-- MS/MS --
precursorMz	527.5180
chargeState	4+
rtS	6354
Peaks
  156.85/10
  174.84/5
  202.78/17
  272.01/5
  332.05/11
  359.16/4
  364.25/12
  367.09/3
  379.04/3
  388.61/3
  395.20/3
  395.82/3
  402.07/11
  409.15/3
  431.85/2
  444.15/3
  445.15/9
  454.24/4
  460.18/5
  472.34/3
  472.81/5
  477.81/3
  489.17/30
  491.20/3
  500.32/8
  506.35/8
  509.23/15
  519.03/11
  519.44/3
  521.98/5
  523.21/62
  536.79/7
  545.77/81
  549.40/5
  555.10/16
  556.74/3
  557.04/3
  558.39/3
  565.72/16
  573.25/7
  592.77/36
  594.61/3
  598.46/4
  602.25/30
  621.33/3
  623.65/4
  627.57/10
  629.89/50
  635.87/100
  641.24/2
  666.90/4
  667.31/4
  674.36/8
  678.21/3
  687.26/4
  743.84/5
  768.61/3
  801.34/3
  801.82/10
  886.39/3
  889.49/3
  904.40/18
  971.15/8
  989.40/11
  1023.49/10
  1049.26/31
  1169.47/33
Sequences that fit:
  SDEIKSDELLDKIDFSPR, 0.99
Formula: C91H147N23O34 | Monoisotopic mass: 2106.0481 Da | Organism: Desulfobacula toluolica | Neutral mass: 2106.043 Da
Fragment annotation: 635.87 y16^3+ | 545.77 y9^2+ | 523.21 prec-18^4+ | 592.77 y15^3+ | 489.17 y8^2+ or y4-17 | 602.25 y10^2+ | 904.40 b8 | 555.10 y14^3+ or b5-18 | 565.72 b10^2+ | 509.23 b9^2+ | 364.25 y9^3+ | 402.07 y10^3+ | 989.40 a9 | 332.05 b3 | 801.82 b14^2+ | 445.15 b4 | 506.35 y4 | 500.32 b9-18^2+ | 573.25 b5 | 536.79 y9-18^2+ | 743.84 b13^2+ | 687.26 b12^2+ | 359.16 y3 | 666.90 y11^2+ | 886.39 b8-18 | 621.33 y5 | 556.74 b10-18^2+ | 431.85 y7^2+

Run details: The sample was taken from Desulfobacula toluolica Tol2. Experimental condition: strain: Tol2; material: cells. The digesting enzyme was trypsin. The measurements were made on Bruker Daltonics amaZon series. Fragment m/z values are accurate only to about 0.5.